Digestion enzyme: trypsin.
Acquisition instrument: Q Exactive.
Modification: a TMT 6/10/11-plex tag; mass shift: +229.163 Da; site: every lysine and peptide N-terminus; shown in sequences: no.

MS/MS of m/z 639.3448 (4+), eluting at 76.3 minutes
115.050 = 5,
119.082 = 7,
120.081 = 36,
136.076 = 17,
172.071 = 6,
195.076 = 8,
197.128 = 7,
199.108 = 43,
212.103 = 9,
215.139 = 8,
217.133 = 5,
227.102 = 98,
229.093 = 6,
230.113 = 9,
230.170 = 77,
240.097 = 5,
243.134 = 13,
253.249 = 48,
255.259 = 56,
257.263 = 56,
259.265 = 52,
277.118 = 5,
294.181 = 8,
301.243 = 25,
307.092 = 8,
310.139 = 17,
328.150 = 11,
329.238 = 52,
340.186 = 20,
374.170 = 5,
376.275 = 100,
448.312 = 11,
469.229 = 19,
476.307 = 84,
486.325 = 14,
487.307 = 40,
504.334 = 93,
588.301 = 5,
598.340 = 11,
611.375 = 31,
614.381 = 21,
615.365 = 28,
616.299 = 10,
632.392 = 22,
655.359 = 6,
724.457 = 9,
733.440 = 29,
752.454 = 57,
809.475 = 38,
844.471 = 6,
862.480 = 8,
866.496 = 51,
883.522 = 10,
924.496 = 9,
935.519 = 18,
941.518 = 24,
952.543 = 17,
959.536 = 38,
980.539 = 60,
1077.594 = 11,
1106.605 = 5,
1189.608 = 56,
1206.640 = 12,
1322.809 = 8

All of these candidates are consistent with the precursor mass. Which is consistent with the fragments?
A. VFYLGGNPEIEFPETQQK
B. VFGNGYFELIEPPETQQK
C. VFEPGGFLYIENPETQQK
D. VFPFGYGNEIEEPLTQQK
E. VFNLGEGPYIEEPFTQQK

Pick A, VFYLGGNPEIEFPETQQK. Looking at matched b and y ions, we get 15 for A, 9 for B, 8 for C, 6 for D and 8 for E.

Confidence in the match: 0.99
Ion assignments: internal GG at 115.050, immonium F at 120.081, immonium Y at 136.076, internal GN at 172.071, internal PE-28 at 199.108, internal NP at 212.103, internal EI-28 at 215.139, internal PE at 227.102, internal GGN at 229.093, internal TQ at 230.113, whole tag at 230.170, internal EI at 243.134, internal EF at 277.118, a1 at 301.243, internal PET-18 at 310.139, internal PET at 328.150, b1 at 329.238, internal PEI at 340.186, internal EFP at 374.170, y1 at 376.275, a2 at 448.312, internal PEIE at 469.229, b2 at 476.307, y2-18 at 486.325, y2-17 at 487.307, y2 at 504.334, a3 at 611.375, y3-18 at 614.381, y3-17 at 615.365, internal PEIEF at 616.299, y3 at 632.392, a4 at 724.457, y4 at 733.440, b4 at 752.454, b5 at 809.475, y5-18 at 844.471, y5 at 862.480, b6 at 866.496, y6-18 at 941.518, a7 at 952.543, y6 at 959.536, b7 at 980.539, b8 at 1077.594, y7 at 1106.605, b9-17 at 1189.608, b9 at 1206.640